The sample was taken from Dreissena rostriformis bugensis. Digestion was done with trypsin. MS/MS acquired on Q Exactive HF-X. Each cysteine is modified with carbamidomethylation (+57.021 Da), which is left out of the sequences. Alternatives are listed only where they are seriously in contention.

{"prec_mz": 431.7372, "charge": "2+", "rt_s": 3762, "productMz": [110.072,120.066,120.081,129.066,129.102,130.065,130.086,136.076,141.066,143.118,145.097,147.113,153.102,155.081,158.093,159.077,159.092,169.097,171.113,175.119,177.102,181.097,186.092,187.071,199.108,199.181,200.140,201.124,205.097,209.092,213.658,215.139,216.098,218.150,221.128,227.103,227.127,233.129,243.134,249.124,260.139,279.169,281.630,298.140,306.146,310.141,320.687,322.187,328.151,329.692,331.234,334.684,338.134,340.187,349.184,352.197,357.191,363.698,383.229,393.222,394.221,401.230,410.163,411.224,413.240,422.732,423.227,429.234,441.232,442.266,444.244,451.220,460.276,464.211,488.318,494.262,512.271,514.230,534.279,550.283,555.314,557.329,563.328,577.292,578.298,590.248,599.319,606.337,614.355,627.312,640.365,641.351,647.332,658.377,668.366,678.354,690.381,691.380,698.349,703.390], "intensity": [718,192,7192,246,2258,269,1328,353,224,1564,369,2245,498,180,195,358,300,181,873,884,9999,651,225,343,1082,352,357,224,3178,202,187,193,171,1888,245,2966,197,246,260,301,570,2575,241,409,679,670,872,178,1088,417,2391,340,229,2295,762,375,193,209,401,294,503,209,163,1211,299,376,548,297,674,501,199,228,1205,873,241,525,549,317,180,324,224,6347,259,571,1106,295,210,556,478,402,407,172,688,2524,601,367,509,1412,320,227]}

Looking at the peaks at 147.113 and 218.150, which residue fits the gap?
Gap: 71.037 | Match: alanine (A) | Residue mass: 71.037

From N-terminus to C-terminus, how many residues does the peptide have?
Length: 8 residues.

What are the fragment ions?
120.081 F immonium, 129.102 y1-H2O, 130.086 y1-NH3, 147.113 y1, 171.113 internal TP-CO, 177.102 a2, 181.097 internal TP-H2O, 199.108 internal TP, 200.140 y2-H2O, 201.124 y2-NH3, 205.097 b2, 209.092 internal PE-H2O, 215.139 internal EL-CO, 218.150 y2, 221.128 internal FT-CO, 227.103 internal PE, 243.134 internal EL, 249.124 internal FT, 279.169 y5²⁺, 306.146 b3, 310.141 internal TPE-H2O, 320.687 y6-H2O²⁺, 328.151 internal TPE, 329.692 y6²⁺, 331.234 y3, 340.187 internal PEL, 394.221 y7-H2O²⁺, 411.224 internal PELA, 422.732 precursor-H2O²⁺, 423.227 precursor-NH3²⁺, 441.232 internal TPEL, 442.266 y4-H2O, 460.276 y4, 514.230 b5-H2O, 557.329 y5, 627.312 b6-H2O, 640.365 y6-H2O, 641.351 y6-NH3, 658.377 y6, 698.349 b7-H2O

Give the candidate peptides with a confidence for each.
1. GFTPELAK (0.99)

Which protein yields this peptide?
protein-disulfide reductase (DPMN_024471, A0A9D4RAY4, Dreissena polymorpha), residues 39 to 46.

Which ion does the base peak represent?
m/z 177.102 is labelled a2, which refers to the first 2 residues (GF), charge 1+, minus CO.